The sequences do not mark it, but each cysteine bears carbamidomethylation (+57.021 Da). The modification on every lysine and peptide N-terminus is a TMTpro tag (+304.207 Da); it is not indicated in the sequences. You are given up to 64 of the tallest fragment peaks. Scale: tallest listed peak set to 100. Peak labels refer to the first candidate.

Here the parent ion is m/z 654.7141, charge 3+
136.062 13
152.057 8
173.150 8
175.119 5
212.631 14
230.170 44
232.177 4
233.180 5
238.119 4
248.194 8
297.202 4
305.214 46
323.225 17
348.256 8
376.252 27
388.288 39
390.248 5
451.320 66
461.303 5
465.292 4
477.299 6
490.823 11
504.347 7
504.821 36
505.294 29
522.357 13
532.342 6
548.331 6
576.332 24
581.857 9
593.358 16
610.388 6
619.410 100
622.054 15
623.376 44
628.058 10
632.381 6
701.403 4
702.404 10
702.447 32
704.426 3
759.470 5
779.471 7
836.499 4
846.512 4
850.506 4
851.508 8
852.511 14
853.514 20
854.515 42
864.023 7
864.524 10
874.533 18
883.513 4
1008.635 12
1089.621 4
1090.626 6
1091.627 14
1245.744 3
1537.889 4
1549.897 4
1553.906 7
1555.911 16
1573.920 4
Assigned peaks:
whole tag 305.214
a1 348.256
b1 376.252
y1 451.320
a2 477.299
y2-18 504.347
b4(2+) 504.821
b2 505.294
y2 522.357
a3 548.331
b3 576.332
b6(2+) 581.857
y3 619.410
precursor-98(3+) 622.054
b7-98(2+) 623.376
y4-98 702.447
y5-98 759.470
b4 1008.635
b7-98 1245.744
Ranked matches:
1. AEAKPGT[Phospho]PAK	firm, 99%
Mods: phosphorylation on T7
Formula: C66[13C]21H148N15[15N]6O26P
Mass error: +1.8 ppm
Backbone bonds with an ion: 8 of 9
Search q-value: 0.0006
Protein: Nucleolar and coiled-body phosphoprotein 1 (Nolc1, E9Q5C9)
Species: Mus musculus

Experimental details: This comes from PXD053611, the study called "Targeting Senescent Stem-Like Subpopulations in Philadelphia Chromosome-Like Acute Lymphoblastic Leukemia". Biological source: Mus musculus. Recorded for this sample: run type: fraction series; material: leukemia cells from xenograft; health: CRLF2-rearranged Ph-like B-cell acute lymphoblastic leukemia; treatment: ruxolitinib in vivo; extract: TiO2 phosphopeptide enrichment; mixed channels: ruxolitinib 0, 3, 7, 28, 56 days in two xenograft models; fraction: 6. Peptides were generated by digestion with trypsin. Instrument: Q Exactive HF (fragmentation by HCD).